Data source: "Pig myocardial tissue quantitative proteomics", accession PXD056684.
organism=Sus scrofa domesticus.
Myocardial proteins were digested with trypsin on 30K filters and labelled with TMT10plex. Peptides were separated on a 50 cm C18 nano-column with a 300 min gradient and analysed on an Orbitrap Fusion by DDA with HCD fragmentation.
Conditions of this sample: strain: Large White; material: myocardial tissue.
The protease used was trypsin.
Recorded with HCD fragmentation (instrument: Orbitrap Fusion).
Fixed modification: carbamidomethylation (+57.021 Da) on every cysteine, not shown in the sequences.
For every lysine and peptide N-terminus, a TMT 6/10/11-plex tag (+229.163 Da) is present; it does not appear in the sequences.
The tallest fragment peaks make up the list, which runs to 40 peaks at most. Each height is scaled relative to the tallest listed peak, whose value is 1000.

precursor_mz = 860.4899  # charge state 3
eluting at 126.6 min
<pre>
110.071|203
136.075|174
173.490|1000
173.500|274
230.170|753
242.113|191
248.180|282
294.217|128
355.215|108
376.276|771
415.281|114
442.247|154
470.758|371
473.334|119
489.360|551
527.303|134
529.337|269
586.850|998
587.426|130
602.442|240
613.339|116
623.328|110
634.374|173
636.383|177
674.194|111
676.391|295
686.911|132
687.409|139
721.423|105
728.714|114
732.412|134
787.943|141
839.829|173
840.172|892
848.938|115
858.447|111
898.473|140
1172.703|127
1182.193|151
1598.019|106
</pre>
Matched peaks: 376.28 [y1], 489.36 [y2], 602.44 [y3], 587.43 [b1], 294.22 [b1++], 415.28 [b3++], 529.34 [b5++], 1172.70 [b6], 586.85 [b6++], 636.38 [b7++], 686.91 [b8++], 721.42 [b9-H2O++], 230.17 [cleaved tag], 687.41 [b8++ isotope]
Peptide matches:
- KLELDDVTSNM(+15.99)EQIIK | 0.99
Elemental formula: C104[13C]12H198N23[15N]3O36S; Mass error: -0.7 ppm; Explained intensity: 44%; Bonds covered: 9 of 15; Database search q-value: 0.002; Precursor neutral mass: 2578.448 Da; Termini: one end was not made by the enzyme